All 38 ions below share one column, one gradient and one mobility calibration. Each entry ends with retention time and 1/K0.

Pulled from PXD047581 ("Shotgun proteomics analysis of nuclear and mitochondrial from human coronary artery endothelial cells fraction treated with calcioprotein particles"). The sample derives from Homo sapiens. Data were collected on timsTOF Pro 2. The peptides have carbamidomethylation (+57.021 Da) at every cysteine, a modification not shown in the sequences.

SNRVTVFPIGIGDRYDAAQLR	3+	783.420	35.3	0.976
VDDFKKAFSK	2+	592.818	11.8	0.921
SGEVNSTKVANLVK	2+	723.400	15.7	1.031
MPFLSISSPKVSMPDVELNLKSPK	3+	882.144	45.3	1.154
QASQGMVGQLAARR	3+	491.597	14.1	0.828
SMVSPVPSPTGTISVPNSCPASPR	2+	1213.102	35.3	1.241
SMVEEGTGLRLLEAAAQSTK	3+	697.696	40.4	0.959
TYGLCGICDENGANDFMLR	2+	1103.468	41.4	1.208
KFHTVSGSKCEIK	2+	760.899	7.7	1.031
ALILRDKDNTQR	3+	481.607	8.9	0.772
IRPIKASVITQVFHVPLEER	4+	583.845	38.2	0.897
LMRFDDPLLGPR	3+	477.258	36.2	0.762
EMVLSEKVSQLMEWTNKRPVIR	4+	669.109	42.2	0.917
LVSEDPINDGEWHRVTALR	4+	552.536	30.9	0.848
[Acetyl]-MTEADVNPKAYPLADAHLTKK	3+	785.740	29.1	1.046
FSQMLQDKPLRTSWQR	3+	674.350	23.3	0.929
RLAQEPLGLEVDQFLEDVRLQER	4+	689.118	49.0	0.906
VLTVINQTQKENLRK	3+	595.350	14.0	0.871
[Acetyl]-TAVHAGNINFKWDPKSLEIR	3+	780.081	39.8	0.964
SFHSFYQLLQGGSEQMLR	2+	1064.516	44.1	1.165
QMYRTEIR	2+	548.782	9.6	0.884
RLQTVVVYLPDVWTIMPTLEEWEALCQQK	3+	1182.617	54.0	1.115
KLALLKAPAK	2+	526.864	11.9	0.891
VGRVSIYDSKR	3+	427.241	8.9	0.742
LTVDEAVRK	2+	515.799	11.4	0.855
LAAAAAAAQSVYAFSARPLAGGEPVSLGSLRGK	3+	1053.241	43.6	1.189
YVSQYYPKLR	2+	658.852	18.5	0.991
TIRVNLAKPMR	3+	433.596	14.6	0.808
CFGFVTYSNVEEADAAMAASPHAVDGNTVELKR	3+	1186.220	40.8	1.173
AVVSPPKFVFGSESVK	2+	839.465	32.8	1.084
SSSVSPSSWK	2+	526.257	12.8	0.835
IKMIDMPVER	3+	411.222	24.2	0.750
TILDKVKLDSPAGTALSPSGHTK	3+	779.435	27.9	1.006
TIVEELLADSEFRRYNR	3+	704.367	40.7	0.921
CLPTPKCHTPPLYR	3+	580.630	16.8	0.890
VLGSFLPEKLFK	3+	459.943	41.6	0.807
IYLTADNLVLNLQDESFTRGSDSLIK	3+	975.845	49.1	1.092
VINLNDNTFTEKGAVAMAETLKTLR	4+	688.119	45.3	0.958